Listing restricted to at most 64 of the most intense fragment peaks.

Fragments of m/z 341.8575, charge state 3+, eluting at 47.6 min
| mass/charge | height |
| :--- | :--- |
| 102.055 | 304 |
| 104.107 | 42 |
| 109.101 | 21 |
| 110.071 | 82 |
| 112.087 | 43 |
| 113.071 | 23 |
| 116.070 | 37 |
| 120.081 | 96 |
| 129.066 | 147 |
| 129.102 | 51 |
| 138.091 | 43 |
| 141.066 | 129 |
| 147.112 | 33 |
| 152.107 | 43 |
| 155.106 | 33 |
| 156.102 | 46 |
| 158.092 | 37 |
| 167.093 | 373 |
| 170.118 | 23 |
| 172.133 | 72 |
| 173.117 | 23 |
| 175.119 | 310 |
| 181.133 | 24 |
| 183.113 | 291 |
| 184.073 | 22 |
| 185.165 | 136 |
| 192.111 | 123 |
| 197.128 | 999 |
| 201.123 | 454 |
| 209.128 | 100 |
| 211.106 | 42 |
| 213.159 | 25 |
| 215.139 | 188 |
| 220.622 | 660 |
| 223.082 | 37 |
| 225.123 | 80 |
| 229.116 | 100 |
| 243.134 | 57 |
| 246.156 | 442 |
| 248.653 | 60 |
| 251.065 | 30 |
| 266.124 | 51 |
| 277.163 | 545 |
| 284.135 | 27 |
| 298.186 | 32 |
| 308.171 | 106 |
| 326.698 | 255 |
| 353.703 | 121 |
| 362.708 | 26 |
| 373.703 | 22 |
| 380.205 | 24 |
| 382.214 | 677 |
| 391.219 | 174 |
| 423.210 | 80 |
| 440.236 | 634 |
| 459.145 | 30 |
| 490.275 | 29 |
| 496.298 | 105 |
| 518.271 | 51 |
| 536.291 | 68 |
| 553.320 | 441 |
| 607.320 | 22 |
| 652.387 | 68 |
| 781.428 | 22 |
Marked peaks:
102.055: a1
110.071: immonium H
112.087: immonium R-NH3
158.092: y1-NH3
175.119: y1
185.165: int VI-CO
201.123: int EV-CO
211.106: int EV-H2O
213.159: int VI
215.139: a2
220.622: y3++
225.123: b2-H2O
229.116: int EV
243.134: b2
246.156: y2
266.124: int H[Carbamidomethyl]A
277.163: y4++
308.171: int IH[Carbamidomethyl]
326.698: y5++
382.214: y6-H2O++
391.219: y6++
423.210: y3-NH3
440.236: y3
536.291: y4-NH3
553.320: y4
652.387: y5
781.428: y6
Proposed peptide: EIEVIH[Carbamidomethyl]AR, 45%; else ELEVIH[Carbamidomethyl]AR, 45%
Leucine and isoleucine cannot be told apart here.
Observed mass: 1022.551 Da

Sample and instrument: The sample was taken from Chlorella vulgaris. The study compares protein extraction from the green alga Chlorella vulgaris by classical microwave treatment and by a self-developed spark discharge (plasma), and looks at protein modifications to judge which method is gentler. Proteins were recovered from the supernatant and the pellet, processed either directly after treatment or after 2 h incubation on ice. Pellets bead-homogenised in TRIS/NaCl/TCEP buffer with CHAPS rinse; acetone precipitation, TCEP reduction, iodoacetamide alkylation, trypsin digestion, C18 stage-tip desalting; nano-LC reversed-phase C18 245 min gradient on Q Exactive, DDA Top10 HCD, label-free. The peptides come from proteins digested with trypsin. Fragmentation was carried out by HCD, with Q Exactive as the instrument.